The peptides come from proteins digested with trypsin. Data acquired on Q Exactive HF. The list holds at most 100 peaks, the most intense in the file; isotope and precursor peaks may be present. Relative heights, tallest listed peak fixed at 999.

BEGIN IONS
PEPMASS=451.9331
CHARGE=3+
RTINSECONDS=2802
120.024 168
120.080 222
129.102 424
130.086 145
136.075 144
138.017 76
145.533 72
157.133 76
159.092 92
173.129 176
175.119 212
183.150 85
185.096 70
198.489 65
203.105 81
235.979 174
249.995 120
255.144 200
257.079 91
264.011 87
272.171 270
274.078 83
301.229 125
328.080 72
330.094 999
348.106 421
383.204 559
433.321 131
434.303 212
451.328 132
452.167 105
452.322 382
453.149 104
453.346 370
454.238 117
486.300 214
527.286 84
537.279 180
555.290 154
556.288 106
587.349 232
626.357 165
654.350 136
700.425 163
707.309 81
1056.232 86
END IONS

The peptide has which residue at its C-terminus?
R, arginine.

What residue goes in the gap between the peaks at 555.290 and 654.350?
Gap 99.060: valine (V), residue mass 99.068.

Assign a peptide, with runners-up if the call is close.
RAPETVLTTLPR
How sure: 99%

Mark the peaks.
  175.12 y1
  272.17 y2
  486.30 y4
  587.35 y5
  700.43 y6
  454.24 b4
  555.29 b5
  654.35 b6
  255.14 y2-NH3
  537.28 b5-H2O
  626.36 a6
  556.29 b5 13C

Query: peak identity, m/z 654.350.
Identity of m/z 654.350: b6 - the first 6 residues (RAPETV), charge 1+.

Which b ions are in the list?
b4, b5 and b6.

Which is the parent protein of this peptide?
Farnesylcysteine lyase (IFM46972_09121, A0A8H3PIU8, Aspergillus udagawae), residues 381 to 392 (shared; other genes: 4).